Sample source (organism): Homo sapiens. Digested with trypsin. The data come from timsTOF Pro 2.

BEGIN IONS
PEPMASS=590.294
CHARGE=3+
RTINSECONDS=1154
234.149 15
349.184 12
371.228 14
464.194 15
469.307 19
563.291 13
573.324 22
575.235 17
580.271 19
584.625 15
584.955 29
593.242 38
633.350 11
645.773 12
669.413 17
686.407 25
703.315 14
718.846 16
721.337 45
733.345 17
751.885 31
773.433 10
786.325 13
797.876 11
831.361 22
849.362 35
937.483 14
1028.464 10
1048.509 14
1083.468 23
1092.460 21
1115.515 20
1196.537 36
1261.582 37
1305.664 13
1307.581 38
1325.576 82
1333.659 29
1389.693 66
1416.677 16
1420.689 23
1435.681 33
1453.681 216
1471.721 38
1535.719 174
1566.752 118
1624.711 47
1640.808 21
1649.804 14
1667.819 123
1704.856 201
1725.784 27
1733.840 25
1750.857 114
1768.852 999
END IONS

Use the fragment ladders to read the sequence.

The neutral mass is 1767.860 Da for the 3+ precursor at m/z 590.294.

y-ion series, C-terminus onward, starting at 19.018 (water plus a proton):
y2 234.149: +215.131 = a gap consistent with K + S
y4 464.194: +230.045 = possibly D + D
y5 593.242: +129.048 = E
y6 721.337: +128.095 = K
y? 1083.468: +362.131 = a stretch of undetermined residues
y? 1196.537: +113.069 = L/I
y? 1325.576: +129.039 = E
y? 1453.681: +128.105 = K
y? 1566.752: +113.071 = L/I
y? 1667.819: +101.067 = T
Step from the last y ion to MH+: 101.05 = T

From the N-terminus, the b series, with one proton (1.007) as its origin:
b? 573.324: +572.317 = a stretch of undetermined residues
b? 686.407: +113.083 = L/I
b? 773.433: +87.026 = S
b? 1305.664: +532.231 = a stretch of undetermined residues
b? 1420.689: +115.025 = D
b? 1535.719: +115.030 = D
Delta (MH+ - H2O - last b): 215.14 = a gap consistent with K + S

From b 773.433, y 721.337 and the neutral mass: 275.10 = a gap consistent with M(+15.99) + Q

Putting the steps together: TTLKELS[275.10 Da]KEDD[215.131 Da]. This is not a full sequence. Any L could be I.

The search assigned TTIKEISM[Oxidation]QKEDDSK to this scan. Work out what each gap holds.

275.10: M[Oxidation]Q, 275.094 by calculation
215.131: SK, 215.127 by calculation
Whole peptide: calculated 1767.856 Da, measured 1767.860.

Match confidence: very high, 99%
Peak identities: 1768.852 (p) | 1453.681 (y12) | 1535.719 (b13) | 1667.819 (y14) | 1566.752 (y13) | 1325.576 (y11) | 721.337 (y6) | 593.242 (y5) | 1307.581 (y11-H2O) | 1471.721 (b13-CH4SO) | 1261.582 (y11-CH4SO) | 1196.537 (y10) | 1435.681 (y12-H2O) | 584.955 (p-NH3^3 iso1) | 686.407 (b6) | 1083.468 (y9) | 1420.689 (b12) | 573.324 (b5) | 575.235 (y5-H2O) | 718.846 (y12-NH3^2) | 464.194 (y4) | 584.625 (p-NH3^3) | 234.149 (y2) | 703.315 (y6-H2O) | 371.228 (internal-IKE) | 1649.804 (y14-H2O) | 1305.664 (b11) | 773.433 (b7)